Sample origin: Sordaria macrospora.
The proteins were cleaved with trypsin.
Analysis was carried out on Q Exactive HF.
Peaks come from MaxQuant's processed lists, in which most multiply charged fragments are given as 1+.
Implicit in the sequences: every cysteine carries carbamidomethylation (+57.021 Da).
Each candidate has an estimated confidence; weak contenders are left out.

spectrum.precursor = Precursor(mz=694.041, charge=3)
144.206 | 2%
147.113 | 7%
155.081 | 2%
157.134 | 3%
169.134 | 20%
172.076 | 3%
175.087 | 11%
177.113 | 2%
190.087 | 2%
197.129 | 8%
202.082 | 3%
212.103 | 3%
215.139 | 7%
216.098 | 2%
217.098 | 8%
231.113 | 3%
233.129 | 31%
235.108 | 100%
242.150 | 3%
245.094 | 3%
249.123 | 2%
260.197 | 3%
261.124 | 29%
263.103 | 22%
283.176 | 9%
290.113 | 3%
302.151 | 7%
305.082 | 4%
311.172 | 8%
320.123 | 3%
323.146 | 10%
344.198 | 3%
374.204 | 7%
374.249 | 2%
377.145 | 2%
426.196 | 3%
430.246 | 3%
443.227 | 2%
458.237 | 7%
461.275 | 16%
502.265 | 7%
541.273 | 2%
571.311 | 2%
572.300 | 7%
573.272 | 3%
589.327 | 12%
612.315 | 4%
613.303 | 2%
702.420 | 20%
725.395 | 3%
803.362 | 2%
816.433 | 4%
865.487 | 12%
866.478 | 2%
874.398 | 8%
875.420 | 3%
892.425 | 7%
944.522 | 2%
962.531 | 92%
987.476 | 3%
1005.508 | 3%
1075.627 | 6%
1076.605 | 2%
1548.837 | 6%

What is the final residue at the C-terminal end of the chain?
K = lysine.

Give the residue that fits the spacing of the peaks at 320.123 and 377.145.
They sit 57.022 apart, and that matches glycine (G) (residue mass 57.021).

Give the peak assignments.
y1 +K = 147.113; y2 +L = 260.197; y4 +SN = 461.275; y5 +Q = 589.327; y6 +L = 702.420; y7 +Y = 865.487; y8 +P = 962.531; y9 +L = 1075.627; b2 +DF = 263.103; b3 +G = 320.123; b4 +G = 377.145; b6 +PV = 573.272; b9 +FTA = 892.425; b10 +I = 1005.508; y5-H2O = 571.311; y5-NH3 = 572.300; y8-H2O = 944.522; b2-H2O = 245.094; b8-H2O = 803.362; b9-H2O = 874.398; b10-H2O = 987.476; a2 = 235.108; int(GP) = 155.081; int(PV-CO) = 169.134; int(PV) = 197.129; int(SN) = 202.082; int(GGP) = 212.103; int(QS) = 216.098; int(FT-H2O) = 231.113; int(PY-CO) = 233.129; int(LQ) = 242.150; int(FT) = 249.123; int(PY) = 261.124; int(GGPV) = 311.172; int(PVF) = 344.198; int(LQSN) = 443.227; int(PYLQ) = 502.265

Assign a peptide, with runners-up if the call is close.
DFGGPVFTAILPYLQSNLK [very high, 99%]

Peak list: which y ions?
y1, y2, y4, y5, y6, y7, y8 and y9.